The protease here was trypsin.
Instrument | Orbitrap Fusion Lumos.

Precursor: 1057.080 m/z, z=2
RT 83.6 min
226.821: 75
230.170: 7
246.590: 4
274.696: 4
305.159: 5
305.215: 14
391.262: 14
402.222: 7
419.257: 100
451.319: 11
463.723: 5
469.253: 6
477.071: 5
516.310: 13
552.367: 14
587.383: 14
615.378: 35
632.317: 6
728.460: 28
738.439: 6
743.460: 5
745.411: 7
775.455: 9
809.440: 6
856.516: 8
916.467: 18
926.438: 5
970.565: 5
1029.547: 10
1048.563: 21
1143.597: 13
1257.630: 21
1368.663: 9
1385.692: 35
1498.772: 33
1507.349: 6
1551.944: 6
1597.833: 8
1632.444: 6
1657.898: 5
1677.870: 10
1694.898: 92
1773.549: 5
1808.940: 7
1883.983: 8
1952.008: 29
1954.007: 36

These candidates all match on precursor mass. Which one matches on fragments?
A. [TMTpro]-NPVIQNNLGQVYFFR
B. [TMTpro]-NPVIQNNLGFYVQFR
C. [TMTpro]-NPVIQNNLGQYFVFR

The peptide is [TMTpro]-NPVIQNNLGQVYFFR (A). The b and y ion matches total 16 for A, 14 for B and 14 for C.

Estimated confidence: 99%
Assignments:
ion	m/z
y3 +FFR	469.253
y4 +Y	632.317
y7 +GQV	916.467
y8 +L	1029.547
y9 +N	1143.597
y10 +N	1257.630
y11 +Q	1385.692
y12 +I	1498.772
y13 +V	1597.833
y14 +P	1694.898
b1 +[TMTpro]-N	419.257
b2 +P	516.310
b3 +V	615.378
b4 +I	728.460
b5 +Q	856.516
b6 +N	970.565
y2-NH3	305.159
y11-NH3	1368.663
y14-NH3	1677.870
a1	391.262
a3	587.383
parent-NH3++	1048.563
intact tag	305.215